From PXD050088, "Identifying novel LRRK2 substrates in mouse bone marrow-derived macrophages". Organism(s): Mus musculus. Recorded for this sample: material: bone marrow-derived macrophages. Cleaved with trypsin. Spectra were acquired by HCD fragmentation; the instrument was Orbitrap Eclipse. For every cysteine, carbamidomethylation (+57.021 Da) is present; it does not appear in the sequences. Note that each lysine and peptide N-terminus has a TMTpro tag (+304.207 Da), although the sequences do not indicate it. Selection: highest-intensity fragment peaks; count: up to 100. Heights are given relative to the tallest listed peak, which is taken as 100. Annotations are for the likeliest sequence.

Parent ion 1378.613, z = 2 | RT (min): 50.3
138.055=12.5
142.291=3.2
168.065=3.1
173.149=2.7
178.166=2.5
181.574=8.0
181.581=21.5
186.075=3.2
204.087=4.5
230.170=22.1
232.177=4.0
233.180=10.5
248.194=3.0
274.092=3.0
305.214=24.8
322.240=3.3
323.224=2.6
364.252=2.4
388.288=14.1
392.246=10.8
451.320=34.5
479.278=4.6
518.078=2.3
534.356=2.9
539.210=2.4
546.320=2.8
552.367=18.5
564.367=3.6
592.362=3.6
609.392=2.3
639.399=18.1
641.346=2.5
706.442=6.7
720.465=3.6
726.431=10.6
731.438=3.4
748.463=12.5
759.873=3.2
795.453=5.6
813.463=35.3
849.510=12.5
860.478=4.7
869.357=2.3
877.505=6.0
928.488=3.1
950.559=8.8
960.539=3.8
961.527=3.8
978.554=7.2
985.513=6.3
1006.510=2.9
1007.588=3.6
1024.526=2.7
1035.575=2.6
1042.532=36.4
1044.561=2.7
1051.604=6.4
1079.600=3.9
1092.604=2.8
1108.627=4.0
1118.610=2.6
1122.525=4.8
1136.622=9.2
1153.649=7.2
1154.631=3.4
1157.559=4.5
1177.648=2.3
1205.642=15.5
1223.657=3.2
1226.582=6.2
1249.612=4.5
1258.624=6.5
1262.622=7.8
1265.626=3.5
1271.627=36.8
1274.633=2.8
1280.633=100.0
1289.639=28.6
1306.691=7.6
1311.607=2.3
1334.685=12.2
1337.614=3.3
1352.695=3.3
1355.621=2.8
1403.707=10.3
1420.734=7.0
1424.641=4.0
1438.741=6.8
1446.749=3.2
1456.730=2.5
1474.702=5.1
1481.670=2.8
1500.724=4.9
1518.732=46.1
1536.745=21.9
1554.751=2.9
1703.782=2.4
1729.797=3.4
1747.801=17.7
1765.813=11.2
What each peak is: y1 +K = 451.320 | y2 +T = 552.367 | y3 +S = 639.399 | y4 +S = 726.431 | y5 +S = 813.463 | y6 +D = 928.488 | y7 +G = 985.513 | y8 +G = 1042.532 | y9 +D = 1157.559 | b1 +S = 392.246 | b2 +S = 479.278 | b3 +L = 592.362 | b4 +R = 748.463 | b5 +E = 877.505 | b6 +T = 978.554 | b7 +T = 1079.600 | b8 +G = 1136.622 | y2-H2O = 534.356 | y5-H2O = 795.453 | y8-H2O = 1024.526 | y10-H3PO4 = 1226.582 | y11-H3PO4 = 1355.621 | b4-NH3 = 731.438 | b5-NH3 = 860.478 | b6-H2O = 960.539 | b6-NH3 = 961.527 | b8-H2O = 1118.610 | b9-H3PO4 = 1205.642 | b10-H3PO4 = 1334.685 | a1 = 364.252 | a3 = 564.367 | a4 = 720.465 | a5 = 849.510 | a6 = 950.559 | a7 = 1051.604 | a8 = 1108.627 | whole tag = 305.214
Assignment: SSLRETTGS(ph)ES(ph)DGGDSSSTK, 99%
PTMs: phosphorylation on S9 and phosphorylation on S11
Elemental formula: C91[13C]14H178N26[15N]4O51P2
Theoretical neutral mass: 2755.2084 Da
Matched intensity: 40%
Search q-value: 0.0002
Residues whose order the peaks leave open: S9-S11